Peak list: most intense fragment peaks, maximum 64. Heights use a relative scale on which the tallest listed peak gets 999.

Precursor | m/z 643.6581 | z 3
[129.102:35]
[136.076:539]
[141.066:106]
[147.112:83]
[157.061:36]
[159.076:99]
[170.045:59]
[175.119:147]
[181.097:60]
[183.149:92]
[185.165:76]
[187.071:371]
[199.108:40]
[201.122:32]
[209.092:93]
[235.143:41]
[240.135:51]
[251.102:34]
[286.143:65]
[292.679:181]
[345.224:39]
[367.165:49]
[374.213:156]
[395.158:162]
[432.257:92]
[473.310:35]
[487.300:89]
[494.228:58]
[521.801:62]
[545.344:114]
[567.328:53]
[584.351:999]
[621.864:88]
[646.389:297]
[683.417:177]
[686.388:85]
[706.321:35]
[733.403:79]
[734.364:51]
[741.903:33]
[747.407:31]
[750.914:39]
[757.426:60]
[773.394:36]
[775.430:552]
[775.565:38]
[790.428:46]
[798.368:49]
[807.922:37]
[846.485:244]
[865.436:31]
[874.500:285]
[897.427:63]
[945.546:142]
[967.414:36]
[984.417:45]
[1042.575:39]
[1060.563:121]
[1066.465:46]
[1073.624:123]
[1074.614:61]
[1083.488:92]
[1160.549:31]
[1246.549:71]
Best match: ADYNGPTHQVYVPIAQR [0.99]
Elemental formula: C86H129N25O26; Precursor error: -0.8 ppm; Explained intensity: 52%; Bonds covered: 11 of 16; Order not fixed by the main ion series: A1-D2, G5-H8, A15-Q16
Ions assigned: y1 (175.119), y3 (374.213), y4 (487.300), y5 (584.351), y5^2 (292.679), y6 (683.417), y7 (846.485), y8 (945.546), y9 (1073.624), y13^2 (733.403), y14^2 (790.428), b2 (187.071), b9 (984.417), b10 (1083.488), b11 (1246.549), y5-NH3 (567.328), b10-NH3 (1066.465), a2 (159.076), int PT-H2O (181.097), int PT (199.108), Imm-Y (136.076)

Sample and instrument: Enzyme: trypsin. Fragment spectra were generated by HCD and measured on Q Exactive HF.